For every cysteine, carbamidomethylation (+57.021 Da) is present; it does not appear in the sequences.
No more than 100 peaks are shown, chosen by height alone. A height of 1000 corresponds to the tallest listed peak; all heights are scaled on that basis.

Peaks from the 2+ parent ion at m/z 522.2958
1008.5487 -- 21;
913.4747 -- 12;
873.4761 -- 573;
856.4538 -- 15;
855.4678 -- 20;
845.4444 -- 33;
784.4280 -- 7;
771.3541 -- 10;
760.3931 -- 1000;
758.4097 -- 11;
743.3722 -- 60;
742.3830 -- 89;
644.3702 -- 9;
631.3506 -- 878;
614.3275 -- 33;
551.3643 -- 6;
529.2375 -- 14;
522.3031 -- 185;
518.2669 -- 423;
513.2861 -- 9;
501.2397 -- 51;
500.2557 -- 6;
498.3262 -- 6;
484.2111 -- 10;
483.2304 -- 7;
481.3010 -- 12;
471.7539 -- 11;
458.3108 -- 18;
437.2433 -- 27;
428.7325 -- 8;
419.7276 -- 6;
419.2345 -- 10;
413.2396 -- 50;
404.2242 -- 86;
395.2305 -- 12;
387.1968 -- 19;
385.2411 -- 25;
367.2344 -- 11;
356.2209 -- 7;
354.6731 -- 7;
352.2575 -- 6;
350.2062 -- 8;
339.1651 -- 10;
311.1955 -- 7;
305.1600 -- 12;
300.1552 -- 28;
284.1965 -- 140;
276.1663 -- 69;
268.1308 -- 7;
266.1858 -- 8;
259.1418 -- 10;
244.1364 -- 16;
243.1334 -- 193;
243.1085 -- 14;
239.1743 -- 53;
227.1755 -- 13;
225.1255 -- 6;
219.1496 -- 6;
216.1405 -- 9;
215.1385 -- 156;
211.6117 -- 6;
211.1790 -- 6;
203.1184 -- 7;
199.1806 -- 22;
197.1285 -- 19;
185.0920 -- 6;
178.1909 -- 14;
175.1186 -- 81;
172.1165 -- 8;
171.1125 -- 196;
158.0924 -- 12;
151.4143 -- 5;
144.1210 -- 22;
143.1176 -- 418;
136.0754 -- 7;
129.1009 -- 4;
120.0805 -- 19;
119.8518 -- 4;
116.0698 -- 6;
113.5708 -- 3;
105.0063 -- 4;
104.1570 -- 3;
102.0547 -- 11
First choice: GLLELNQTR
How sure: almost certain, 99%
Order taken from the database: G1-L2
Interpreted peaks: 102.0547 -> E immonium, 143.1176 -> a2, 144.1210 -> a2 isotope, 158.0924 -> y1-NH3, 171.1125 -> b2, 172.1165 -> b2 isotope, 175.1186 -> y1, 199.1806 -> internal LL-CO, 215.1385 -> internal LE-CO, 216.1405 -> internal LE-CO isotope, 227.1755 -> internal LL, 243.1085 -> internal NQ, 243.1334 -> internal LE, 244.1364 -> internal LE isotope, 259.1418 -> y2-NH3, 266.1858 -> b3-H2O, 276.1663 -> y2, 284.1965 -> b3, 385.2411 -> a4, 387.1968 -> y3-NH3, 395.2305 -> b4-H2O, 404.2242 -> y3, 413.2396 -> b4, 428.7325 -> y7-NH3++, 437.2433 -> y7++, 500.2557 -> y4-H2O, 501.2397 -> y4-NH3, 513.2861 -> prec-H2O++, 518.2669 -> y4, 614.3275 -> y5-NH3, 631.3506 -> y5, 742.3830 -> y6-H2O, 743.3722 -> y6-NH3, 760.3931 -> y6, 855.4678 -> y7-H2O, 856.4538 -> y7-NH3, 873.4761 -> y7

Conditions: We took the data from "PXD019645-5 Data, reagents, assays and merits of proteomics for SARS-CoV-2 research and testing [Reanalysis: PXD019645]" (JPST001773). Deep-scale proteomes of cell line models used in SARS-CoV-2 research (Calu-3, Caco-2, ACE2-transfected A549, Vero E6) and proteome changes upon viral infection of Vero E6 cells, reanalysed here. The digesting enzyme was trypsin. The mass spectrometer used for acquisition was Orbitrap Fusion Lumos.